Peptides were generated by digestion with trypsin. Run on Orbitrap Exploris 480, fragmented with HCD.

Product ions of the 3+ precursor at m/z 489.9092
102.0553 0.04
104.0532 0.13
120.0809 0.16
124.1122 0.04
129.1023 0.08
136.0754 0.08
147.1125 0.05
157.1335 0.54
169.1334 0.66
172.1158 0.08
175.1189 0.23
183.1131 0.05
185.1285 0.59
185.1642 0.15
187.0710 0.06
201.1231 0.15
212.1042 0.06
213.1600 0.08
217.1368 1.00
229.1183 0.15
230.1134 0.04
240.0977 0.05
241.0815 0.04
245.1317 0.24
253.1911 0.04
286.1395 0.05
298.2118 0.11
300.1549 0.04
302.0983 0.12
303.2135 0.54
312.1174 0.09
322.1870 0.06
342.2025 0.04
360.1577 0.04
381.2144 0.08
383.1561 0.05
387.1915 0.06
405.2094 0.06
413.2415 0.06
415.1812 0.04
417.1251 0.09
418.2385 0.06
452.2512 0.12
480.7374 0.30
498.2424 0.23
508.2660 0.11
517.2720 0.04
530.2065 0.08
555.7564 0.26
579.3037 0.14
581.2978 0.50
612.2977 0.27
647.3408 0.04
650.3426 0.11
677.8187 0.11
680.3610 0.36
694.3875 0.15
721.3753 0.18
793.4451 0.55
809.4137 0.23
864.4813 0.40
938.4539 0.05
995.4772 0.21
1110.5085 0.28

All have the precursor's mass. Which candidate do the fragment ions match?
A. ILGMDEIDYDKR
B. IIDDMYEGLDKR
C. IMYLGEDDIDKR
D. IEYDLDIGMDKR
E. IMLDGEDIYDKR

Answer: E, IMLDGEDIYDKR. b and y ions matched to peaks: 8 for A, 5 for B, 6 for C, 4 for D and 15 for E.

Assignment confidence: high
Interpreted peaks: 102.0553 imm E | 104.0532 imm M | 136.0754 imm Y | 175.1189 y1 | 187.0710 internal GE | 201.1231 internal LD-CO | 217.1368 a2 | 229.1183 internal LD | 245.1317 b2 | 286.1395 internal LDG | 302.0983 internal DGE | 303.2135 y2 | 360.1577 internal MLD | 405.2094 y6 2+ | 415.1812 internal LDGE | 417.1251 internal DGED | 418.2385 y3 | 498.2424 y8 2+ | 555.7564 y9 2+ | 581.2978 y4 | 612.2977 y10 2+ | 677.8187 y11 2+ | 694.3875 y5 | 809.4137 y6 | 938.4539 y7 | 995.4772 y8 | 1110.5085 y9
Further peaks fit a co-eluting peptide: IALVEAYAK, charge 2, m/z 489.29; its peaks: 147.1125 y1 | 185.1285 b2 | 298.2118 b3 | 381.2144 y3 | 452.2512 y4 | 680.3610 y6 | 793.4451 y7 | 864.4813 y8